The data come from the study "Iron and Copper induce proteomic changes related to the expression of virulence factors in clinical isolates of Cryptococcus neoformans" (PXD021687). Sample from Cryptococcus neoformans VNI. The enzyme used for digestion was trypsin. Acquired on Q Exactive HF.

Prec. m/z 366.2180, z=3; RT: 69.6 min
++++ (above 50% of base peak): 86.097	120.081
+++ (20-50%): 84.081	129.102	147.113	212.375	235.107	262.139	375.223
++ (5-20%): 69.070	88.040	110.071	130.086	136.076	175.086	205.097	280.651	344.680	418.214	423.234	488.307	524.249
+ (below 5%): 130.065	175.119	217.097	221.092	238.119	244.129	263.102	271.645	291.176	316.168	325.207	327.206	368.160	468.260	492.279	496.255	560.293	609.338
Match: IKYGFLLDK
Confidence: 0.99
Not ruled out: none in contention
PTMs: none
Calculated mass: 1095.6328 Da
Error: -0.6 ppm
Explained intensity: 66%
Cleavages seen: 5 of 8
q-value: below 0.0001
Taxon: Cryptococcus neoformans
Precursor neutral mass: 1095.632 Da
Explained peaks: immonium K-17 84.081; immonium L/I 86.097; immonium D 88.040; immonium F 120.081; y1-18 129.102; y1-17 130.086; immonium Y 136.076; y1 147.113; internal-GF 205.097; internal-YG 221.092; y2-18 244.129; y2 262.139; internal-YGF 368.160; y3 375.223; y4 488.307; y8^2+ 492.279; internal-KYGF 496.255; b5 609.338